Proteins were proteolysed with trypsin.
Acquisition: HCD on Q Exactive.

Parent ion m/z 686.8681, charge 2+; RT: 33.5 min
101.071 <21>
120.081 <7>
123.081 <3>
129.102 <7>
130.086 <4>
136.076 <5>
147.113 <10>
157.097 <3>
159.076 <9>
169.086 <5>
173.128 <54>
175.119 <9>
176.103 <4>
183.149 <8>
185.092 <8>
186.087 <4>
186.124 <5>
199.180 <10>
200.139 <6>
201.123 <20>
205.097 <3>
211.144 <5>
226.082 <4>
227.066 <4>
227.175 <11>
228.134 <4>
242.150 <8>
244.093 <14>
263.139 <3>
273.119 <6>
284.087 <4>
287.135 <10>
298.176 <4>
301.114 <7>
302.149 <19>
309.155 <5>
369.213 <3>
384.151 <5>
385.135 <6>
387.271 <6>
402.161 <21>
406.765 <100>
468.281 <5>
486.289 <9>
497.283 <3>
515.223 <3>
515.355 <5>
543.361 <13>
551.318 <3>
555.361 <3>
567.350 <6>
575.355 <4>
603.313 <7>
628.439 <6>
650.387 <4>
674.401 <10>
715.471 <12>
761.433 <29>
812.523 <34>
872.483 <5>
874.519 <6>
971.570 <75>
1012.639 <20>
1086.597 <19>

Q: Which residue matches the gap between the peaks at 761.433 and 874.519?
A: Gap of 113.086 observed, consistent with residue mass 113.084 for leucine or isoleucine (L/I).

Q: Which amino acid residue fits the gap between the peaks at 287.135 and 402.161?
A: The difference is 115.026, which corresponds to aspartate (D), residue mass 115.027.

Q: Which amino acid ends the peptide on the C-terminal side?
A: Residue: arginine (R).

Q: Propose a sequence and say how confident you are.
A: TGQDPISMGVLVR
How sure: secure

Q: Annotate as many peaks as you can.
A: 971.570 -> y(9)+ | 761.433 -> y(7)+ | 402.161 -> b(4)+ | 101.071 -> Q immonium | 1086.597 -> y(10)+ | 543.361 -> y(5)+ | 674.401 -> y(6)+ | 287.135 -> b(3)+ | 486.289 -> y(9)++ | 159.076 -> b(2)+ | 175.119 -> y(1)+ | 301.114 -> internal GQD | 874.519 -> y(8)+ | 387.271 -> y(3)+ | 385.135 -> b(4)-NH3+ | 384.151 -> b(4)-H2O+ | 298.176 -> internal PIS

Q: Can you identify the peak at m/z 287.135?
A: The peak at m/z 287.135 comes from b(3)+, that is, the first 3 residues (TGQ), charge 1+.

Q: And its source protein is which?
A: ABC transporter ATP-binding protein (JBJ86_11145, A0AAN5T257), residues 170 to 182; number of other genes with the same peptide: 3.